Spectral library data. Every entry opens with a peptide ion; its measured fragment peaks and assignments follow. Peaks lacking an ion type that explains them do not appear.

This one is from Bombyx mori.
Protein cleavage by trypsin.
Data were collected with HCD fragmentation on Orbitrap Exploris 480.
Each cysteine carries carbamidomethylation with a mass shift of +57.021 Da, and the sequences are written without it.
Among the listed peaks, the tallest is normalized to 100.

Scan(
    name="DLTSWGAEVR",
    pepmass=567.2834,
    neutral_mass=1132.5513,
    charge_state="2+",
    msms=[(129.07,2.8,"internal GA"),(158.09,3.7,"y(1)-NH3"),(159.09,21.7,"Imm-W"),(161.09,5.9,"internal TS-CO"),(171.08,7.4,"internal TS-H2O"),(175.12,18.9,"y(1)"),(189.09,4.8,"internal TS"),(197.13,1.3,"internal LT-H2O"),(201.12,100.0,"a(2)"),(215.14,1.5,"internal LT"),(229.12,31.9,"b(2)"),(246.12,4.2,"internal SW-CO"),(257.16,3.6,"y(2)-NH3"),(258.11,3.7,"internal GAE"),(266.15,1.6,"y(5)++"),(274.12,2.5,"internal SW"),(274.19,22.1,"y(2)"),(312.16,11.8,"b(3)-H2O"),(330.17,6.1,"b(3)"),(350.68,7.9,"y(6)-NH3++"),(399.19,5.2,"b(4)-H2O"),(403.24,3.1,"y(3)"),(474.27,6.1,"y(4)"),(514.26,2.4,"y(5)-NH3"),(531.29,62.2,"y(5)"),(700.34,2.8,"y(6)-NH3"),(717.37,45.0,"y(6)"),(786.39,2.7,"y(7)-H2O"),(804.40,50.4,"y(7)"),(905.45,41.4,"y(8)")]
)
Est. probability: 0.99